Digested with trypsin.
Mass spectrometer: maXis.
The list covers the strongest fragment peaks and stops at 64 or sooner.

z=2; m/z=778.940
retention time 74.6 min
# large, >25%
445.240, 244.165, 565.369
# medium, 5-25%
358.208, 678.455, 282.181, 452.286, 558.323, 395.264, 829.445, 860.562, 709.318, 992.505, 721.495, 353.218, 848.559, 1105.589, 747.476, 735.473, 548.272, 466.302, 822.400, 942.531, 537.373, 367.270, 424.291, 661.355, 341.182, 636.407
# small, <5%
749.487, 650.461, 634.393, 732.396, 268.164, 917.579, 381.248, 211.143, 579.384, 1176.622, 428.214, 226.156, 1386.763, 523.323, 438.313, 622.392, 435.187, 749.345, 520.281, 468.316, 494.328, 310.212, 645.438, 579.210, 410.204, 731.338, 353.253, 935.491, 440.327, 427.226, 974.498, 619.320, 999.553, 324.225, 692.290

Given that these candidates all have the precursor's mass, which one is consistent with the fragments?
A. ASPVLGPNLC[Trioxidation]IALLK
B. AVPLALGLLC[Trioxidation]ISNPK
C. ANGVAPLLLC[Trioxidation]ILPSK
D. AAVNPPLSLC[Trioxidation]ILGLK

Answer B: AVPLALGLLC[Trioxidation]ISNPK. b and y ion matches: 0 for A, 19 for B, 0 for C and 0 for D.

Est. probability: 90%
Annotated peaks:
211.143: int. PL
226.156: y2-18
244.165: y2
268.164: b3
282.181: int. PLA
310.212: int. VPL
341.182: y3-17
353.253: a4
358.208: y3
381.248: b4
395.264: int. PLAL
424.291: a5
427.226: y4-18
428.214: y4-17
435.187: int. GLLC[Trioxidation]
445.240: y4
452.286: b5
537.373: a6
558.323: y5
565.369: b6
622.392: b7
692.290: y6-17
709.318: y6
735.473: b8
822.400: y7
848.559: b9
935.491: y8
974.498: y9-18
992.505: y9
999.553: b10
1105.589: y10
1176.622: y11
1386.763: y13